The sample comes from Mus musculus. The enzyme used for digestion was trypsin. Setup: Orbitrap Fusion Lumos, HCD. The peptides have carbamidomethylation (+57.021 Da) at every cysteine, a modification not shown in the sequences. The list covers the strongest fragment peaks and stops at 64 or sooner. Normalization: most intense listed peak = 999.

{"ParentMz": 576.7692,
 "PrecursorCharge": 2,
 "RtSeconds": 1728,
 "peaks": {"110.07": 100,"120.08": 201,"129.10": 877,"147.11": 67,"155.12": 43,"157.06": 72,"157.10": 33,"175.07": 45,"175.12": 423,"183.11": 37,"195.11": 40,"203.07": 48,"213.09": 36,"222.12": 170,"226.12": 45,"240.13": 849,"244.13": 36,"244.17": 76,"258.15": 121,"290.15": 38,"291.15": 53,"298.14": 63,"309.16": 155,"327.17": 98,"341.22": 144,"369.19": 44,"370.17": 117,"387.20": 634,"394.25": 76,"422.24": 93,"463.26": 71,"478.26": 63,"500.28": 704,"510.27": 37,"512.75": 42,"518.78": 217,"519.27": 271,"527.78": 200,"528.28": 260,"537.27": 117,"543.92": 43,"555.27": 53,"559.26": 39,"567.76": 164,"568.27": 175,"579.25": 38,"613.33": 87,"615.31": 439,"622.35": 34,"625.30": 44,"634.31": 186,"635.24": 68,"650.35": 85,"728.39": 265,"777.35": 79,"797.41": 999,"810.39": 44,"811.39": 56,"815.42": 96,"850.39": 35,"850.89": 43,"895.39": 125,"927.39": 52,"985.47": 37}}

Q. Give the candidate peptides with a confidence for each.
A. EKS[Phospho]LDLPDR (confidence 0.99)

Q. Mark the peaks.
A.
| m/z | ion |
|---|---|
| 175.12 | y1 |
| 290.15 | y2 |
| 387.20 | y3 |
| 500.28 | y4 |
| 615.31 | y5 |
| 728.39 | y6 |
| 895.39 | y7 |
| 258.15 | b2 |
| 370.17 | y3-NH3 |
| 797.41 | y7-H3PO4 |
| 463.26 | y8-H3PO4++ |
| 240.13 | b2-H2O |
| 327.17 | b3-H3PO4 |
| 555.27 | b5-H3PO4 |
| 635.24 | b5-H2O |
| 527.78 | parent-H3PO4++ |
| 567.76 | parent-H2O++ |
| 213.09 | internal PD |
| 568.27 | parent-H2O++ 13C |

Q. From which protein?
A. Disks large-associated protein 2 (Dlgap2, Q8BJ42), residues 1010 to 1018.